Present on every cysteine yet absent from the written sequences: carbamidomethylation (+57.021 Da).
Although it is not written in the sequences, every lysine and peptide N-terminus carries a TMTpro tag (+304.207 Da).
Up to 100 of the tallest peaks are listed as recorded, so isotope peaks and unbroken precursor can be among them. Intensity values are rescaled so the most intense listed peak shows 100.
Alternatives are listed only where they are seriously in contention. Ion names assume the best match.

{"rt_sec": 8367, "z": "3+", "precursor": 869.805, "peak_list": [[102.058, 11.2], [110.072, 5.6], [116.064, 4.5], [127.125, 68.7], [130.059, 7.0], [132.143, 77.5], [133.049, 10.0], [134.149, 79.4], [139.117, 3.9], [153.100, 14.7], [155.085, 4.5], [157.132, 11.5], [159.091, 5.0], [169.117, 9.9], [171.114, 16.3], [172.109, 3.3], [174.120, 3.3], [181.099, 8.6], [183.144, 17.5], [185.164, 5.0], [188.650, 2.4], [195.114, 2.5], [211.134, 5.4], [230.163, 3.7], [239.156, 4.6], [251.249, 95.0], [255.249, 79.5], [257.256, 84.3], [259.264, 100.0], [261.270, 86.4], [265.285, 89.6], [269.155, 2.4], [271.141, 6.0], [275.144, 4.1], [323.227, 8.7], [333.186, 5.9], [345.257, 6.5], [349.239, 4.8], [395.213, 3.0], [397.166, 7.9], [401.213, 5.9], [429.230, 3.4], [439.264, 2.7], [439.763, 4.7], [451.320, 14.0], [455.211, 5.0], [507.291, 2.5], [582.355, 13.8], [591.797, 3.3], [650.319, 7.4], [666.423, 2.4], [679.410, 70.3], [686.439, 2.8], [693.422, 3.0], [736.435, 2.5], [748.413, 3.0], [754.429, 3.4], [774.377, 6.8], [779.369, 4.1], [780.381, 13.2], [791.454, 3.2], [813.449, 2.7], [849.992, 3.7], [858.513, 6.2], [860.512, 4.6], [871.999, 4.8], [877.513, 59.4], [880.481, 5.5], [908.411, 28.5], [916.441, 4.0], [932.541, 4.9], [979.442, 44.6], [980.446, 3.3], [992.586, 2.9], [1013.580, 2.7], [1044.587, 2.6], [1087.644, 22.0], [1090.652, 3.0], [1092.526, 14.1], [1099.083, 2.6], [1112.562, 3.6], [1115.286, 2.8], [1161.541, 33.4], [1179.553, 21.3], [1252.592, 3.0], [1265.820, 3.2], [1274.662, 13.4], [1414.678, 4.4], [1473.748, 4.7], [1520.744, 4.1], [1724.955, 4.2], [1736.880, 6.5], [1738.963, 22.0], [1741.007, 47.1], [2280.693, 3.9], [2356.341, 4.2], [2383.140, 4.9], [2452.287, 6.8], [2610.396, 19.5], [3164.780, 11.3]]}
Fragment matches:
451.320: y1
582.355: y2
679.410: y3
877.513: y5
439.264: y5(2+)
1087.644: y7
650.319: b3
779.369: b4
908.411: b5
979.442: b6
1092.526: b7
1179.553: b8
1520.744: b11
1161.541: b8-H2O
1274.662: b9-H2O
429.230: SLVE internal
127.125: reporter ion
132.143: reporter ion
134.149: reporter ion
980.446: b6 iso1
Call: QGCEEAISLVEPLPTPMK
Estimated confidence: near certain
Also possible: none found
Chemical formula: C102[13C]14H193N23[15N]4O35S2
Share of listed intensity explained: 37%
Backbone bonds with an ion: 11 of 17
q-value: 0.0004
Source protein: Germinal-center associated nuclear protein (Mcm3ap, G3H8X9)
Location: 271-288
Organism: Cricetulus griseus
Residues whose order the peaks leave open: Q1-C3, L9-E11, P12-L13, P14-T15

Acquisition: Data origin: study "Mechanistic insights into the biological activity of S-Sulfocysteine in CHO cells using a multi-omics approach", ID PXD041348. The origin of the sample is Cricetulus griseus. Digest: trypsin. The instrument in this experiment was timsTOF Pro.